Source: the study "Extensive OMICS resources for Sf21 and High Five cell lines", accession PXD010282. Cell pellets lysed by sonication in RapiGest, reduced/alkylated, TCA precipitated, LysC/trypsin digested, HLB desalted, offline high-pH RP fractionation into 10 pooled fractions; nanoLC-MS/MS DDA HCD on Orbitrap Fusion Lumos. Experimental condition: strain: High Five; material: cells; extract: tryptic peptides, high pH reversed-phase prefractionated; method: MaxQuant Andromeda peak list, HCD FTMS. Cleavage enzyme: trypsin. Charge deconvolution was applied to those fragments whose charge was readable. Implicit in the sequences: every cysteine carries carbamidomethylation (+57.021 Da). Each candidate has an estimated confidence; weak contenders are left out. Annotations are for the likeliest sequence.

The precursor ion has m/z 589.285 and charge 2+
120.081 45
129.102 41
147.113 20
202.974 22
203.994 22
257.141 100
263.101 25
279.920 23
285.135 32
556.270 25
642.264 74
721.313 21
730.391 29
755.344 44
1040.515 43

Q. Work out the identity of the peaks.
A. immonium F (120.081), y1-H2O (129.102), y1 (147.113), a2 (257.141), b2 (285.135), b5 (642.264), b6 (755.344), y8 (1040.515)

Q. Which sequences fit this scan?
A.
1. HFENNIFEK: 0.99

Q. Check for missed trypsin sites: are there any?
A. There are none.

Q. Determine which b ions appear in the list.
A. b2, b5 and b6.

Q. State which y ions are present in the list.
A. y1 and y8.